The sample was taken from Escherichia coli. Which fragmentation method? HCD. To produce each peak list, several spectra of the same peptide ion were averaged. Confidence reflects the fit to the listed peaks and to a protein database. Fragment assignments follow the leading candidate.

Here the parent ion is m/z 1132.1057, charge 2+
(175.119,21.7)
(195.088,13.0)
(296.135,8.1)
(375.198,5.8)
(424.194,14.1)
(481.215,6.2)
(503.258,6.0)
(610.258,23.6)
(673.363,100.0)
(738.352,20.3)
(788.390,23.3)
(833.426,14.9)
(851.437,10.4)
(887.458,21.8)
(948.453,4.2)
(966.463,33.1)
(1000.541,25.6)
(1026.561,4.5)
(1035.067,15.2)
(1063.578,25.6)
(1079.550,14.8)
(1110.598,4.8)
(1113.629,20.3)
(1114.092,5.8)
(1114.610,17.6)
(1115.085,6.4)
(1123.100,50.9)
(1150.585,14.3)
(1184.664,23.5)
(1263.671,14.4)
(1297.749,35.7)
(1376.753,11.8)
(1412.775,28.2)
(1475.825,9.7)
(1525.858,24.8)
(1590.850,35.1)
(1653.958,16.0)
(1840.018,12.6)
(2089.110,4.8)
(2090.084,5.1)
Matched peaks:
| m/z | ion |
|---|---|
| 175.119 | y(1)+ |
| 375.198 | y(3)+ |
| 503.258 | y(4)+ |
| 673.363 | y(6)+ |
| 788.390 | y(7)+ |
| 887.458 | y(8)+ |
| 1000.541 | y(9)+ |
| 1113.629 | y(10)+ |
| 1184.664 | y(11)+ |
| 1297.749 | y(12)+ |
| 1412.775 | y(13)+ |
| 1525.858 | y(14)+ |
| 1653.958 | y(15)+ |
| 1840.018 | y(17)+ |
| 1035.067 | y(19)++ |
| 1063.578 | y(20)++ |
| 195.088 | b(2)+ |
| 296.135 | b(3)+ |
| 424.194 | b(4)+ |
| 481.215 | b(5)+ |
| 610.258 | b(6)+ |
| 738.352 | b(7)+ |
| 851.437 | b(8)+ |
| 966.463 | b(9)+ |
| 1079.550 | b(10)+ |
| 1150.585 | b(11)+ |
| 1263.671 | b(12)+ |
| 1376.753 | b(13)+ |
| 1475.825 | b(14)+ |
| 1590.850 | b(15)+ |
| 2089.110 | b(20)+ |
| 1026.561 | y(19)-NH3++ |
| 833.426 | b(8)-H2O+ |
| 948.453 | b(9)-H2O+ |
| 1123.100 | precursor-H2O++ |
| 2090.084 | b(20)+ iso1 |
Putative peptide: HGTQGEKLDLALLVDGLQAER
How sure: secure, 99%
Not ruled out: none
Chemical formula: C97H163N29O33
Bonds covered: 18 of 20
Protein's organism: Escherichia coli